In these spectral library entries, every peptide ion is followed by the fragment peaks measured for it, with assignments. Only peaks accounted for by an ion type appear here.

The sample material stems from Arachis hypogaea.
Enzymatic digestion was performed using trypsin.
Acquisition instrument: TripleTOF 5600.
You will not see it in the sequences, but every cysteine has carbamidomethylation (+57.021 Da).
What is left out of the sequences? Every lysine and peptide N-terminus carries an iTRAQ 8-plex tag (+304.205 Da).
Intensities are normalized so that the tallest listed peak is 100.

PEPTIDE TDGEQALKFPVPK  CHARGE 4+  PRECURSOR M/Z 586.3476
mz[548.368] = 100 y(2)
mz[305.211] = 43 tag ion
mz[451.319] = 38 y(1)
mz[521.280] = 37 b(2)
mz[906.439] = 33 b(6)
mz[835.416] = 18 b(5)
mz[578.315] = 17 b(3)
mz[726.427] = 15 b(8)²⁺
mz[707.356] = 12 b(4)
mz[406.258] = 9 b(1)
mz[744.502] = 8 y(4)
mz[1598.898] = 7 b(9)
Match confidence: high